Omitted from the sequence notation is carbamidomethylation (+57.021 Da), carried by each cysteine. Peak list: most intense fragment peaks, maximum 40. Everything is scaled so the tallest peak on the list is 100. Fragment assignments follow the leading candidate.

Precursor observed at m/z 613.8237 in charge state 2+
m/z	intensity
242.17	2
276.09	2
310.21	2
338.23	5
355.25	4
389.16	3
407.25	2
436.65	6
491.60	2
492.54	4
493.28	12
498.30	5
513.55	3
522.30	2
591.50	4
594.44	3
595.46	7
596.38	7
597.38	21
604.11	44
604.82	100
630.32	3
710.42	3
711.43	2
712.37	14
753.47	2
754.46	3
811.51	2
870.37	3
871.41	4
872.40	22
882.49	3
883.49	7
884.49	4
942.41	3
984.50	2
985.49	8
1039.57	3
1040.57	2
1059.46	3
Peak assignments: y5 (597.38), y6 (712.37), y7 (872.40), y8 (985.49), y8^2 (493.28), b2 (242.17), b3 (355.25), b5 (630.32), b3-NH3 (338.23), b4-NH3 (498.30), b6-NH3 (710.42), b9-NH3 (1059.46), precursor-H2O^2 (604.82)
Call: QLICDPSYVK[+4.0251] - 80%; or something unlisted - 20%
Measured neutral mass: 1225.633 Da

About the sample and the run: Species sampled: Homo sapiens. Conditions of this sample: strain: 293T; material: cell lysate; extract: streptavidin affinity purification. enzyme=trypsin. Spectra were acquired on LTQ Orbitrap Velos. The fragment scans are low resolution (about ±0.5 m/z).